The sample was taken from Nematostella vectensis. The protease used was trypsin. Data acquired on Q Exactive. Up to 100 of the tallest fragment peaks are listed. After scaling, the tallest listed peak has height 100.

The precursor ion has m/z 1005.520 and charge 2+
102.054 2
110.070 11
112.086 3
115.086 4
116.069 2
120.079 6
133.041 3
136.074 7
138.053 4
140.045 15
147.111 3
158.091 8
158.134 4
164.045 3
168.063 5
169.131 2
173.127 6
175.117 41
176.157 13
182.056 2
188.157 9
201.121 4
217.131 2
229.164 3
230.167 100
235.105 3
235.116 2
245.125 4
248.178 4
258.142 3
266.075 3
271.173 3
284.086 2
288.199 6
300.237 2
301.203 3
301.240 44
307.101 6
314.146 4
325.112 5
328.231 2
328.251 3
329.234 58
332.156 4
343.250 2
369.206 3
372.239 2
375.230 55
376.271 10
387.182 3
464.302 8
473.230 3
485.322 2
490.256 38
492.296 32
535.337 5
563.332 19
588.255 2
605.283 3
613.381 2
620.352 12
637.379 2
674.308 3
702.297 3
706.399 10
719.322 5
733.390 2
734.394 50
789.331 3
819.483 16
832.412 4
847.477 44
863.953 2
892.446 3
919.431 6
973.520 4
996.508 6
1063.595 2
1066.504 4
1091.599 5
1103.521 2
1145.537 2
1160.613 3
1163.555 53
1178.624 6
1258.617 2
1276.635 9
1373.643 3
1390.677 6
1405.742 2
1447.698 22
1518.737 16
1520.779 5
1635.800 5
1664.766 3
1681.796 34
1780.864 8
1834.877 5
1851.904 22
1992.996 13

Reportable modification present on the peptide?
Yes, it bears a TMT 6/10/11-plex tag on the N-terminus.

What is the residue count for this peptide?
Peptide length = 16 residues.

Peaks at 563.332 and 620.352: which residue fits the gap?
The distance between the peaks is 57.020, which fits the residue mass of glycine (G), 57.021.

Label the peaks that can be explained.
175.12 y1, 288.20 y2, 375.23 y3, 490.26 y4, 605.28 y5, 719.32 y6, 832.41 y7, 919.43 y8, 1066.50 y9, 1163.56 y10, 1276.64 y11, 1390.68 y12, 1447.70 y13, 1518.74 y14, 1681.80 y15, 329.23 b1, 492.30 b2, 563.33 b3, 620.35 b4, 734.39 b5, 847.48 b6, 1091.60 b8, 1178.62 b9, 1405.74 b11, 1520.78 b12, 1635.80 b13, 158.09 y1-NH3, 271.17 y2-NH3, 473.23 y4-NH3, 588.26 y5-NH3, 702.30 y6-NH3, 1145.54 y10-H2O, 1258.62 y11-H2O, 1373.64 y12-NH3, 1664.77 y15-NH3, 1160.61 b9-H2O, 301.24 a1, 464.30 a2, 535.34 a3, 706.40 a5, 819.48 a6, 1063.60 a8, 996.51 precursor-H2O(2+), 173.13 int SL-CO, 201.12 int SL, 217.13 int PF-CO, 235.11 int YA, 245.13 int PF, 314.15 int PFS-H2O, 332.16 int PFS, 674.31 int PFSLND, 112.09 Imm-R-NH3, 120.08 Imm-F, 136.07 Imm-Y, 230.17 intact tag

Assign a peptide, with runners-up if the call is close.
* [TMT6plex]-VYAGNLPFSLNDDSLR | 99%

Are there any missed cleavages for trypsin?
No.

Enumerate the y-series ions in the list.
y1, y2, y3, y4, y5, y6, y7, y8, y9, y10, y11, y12, y13, y14 and y15.